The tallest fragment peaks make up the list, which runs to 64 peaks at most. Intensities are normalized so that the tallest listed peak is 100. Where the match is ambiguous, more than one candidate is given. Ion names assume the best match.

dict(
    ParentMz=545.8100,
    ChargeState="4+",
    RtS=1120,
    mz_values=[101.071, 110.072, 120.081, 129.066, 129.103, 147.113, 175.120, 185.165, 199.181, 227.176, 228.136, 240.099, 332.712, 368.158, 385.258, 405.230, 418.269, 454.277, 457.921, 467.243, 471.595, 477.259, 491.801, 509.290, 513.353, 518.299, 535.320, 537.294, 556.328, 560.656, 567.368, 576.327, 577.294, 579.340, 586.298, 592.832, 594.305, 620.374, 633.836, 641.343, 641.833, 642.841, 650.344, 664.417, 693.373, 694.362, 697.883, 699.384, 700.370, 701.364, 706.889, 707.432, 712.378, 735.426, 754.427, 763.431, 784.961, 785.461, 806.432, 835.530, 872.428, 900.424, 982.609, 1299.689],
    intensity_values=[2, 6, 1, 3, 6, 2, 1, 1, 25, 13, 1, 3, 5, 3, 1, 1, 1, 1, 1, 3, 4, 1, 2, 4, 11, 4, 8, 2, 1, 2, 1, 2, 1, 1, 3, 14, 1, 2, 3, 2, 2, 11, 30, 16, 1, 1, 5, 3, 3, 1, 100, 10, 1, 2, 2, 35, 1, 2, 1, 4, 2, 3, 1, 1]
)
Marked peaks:
ion	m/z
y1 +K	147.113
y4 +GHL	454.277
y5 +L	567.368
y6 +P	664.417
y6²⁺	332.712
y11²⁺	556.328
y12²⁺ +K	620.374
y14²⁺ +MV	735.426
y15²⁺ +V	784.961
b16³⁺	576.327
y1-H2O	129.103
b2-NH3	240.099
b3-NH3	368.158
b5-H2O	594.305
b6-H2O	693.373
b6-NH3	694.362
b13-H2O²⁺	700.370
a1	101.071
H immonium	110.072
y15²⁺+i	785.461
Best hit: QQQVQVMVKGPGHVPLGHLK - fairly confident, 90%
PTMs: none | Molecular formula: C97H162N30O25S | Theoretical neutral mass: 2179.2048 Da | Matched intensity: 16% | Backbone bonds with an ion: 8 of 19 | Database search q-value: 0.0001

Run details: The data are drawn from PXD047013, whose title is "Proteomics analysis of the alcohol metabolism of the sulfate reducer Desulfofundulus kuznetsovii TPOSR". organism=Desulfofundulus sp. TPOSR. Conditions of this sample: strain: TPOSR (DSM 110707); genome: GCF_011393055.1; material: cells; treatment: lactate (20 mM) as electron donor; time: mid-exponential phase. Digestion protease: trypsin. The measurements used Orbitrap Exploris 480 as the mass spectrometer and HCD for fragmentation.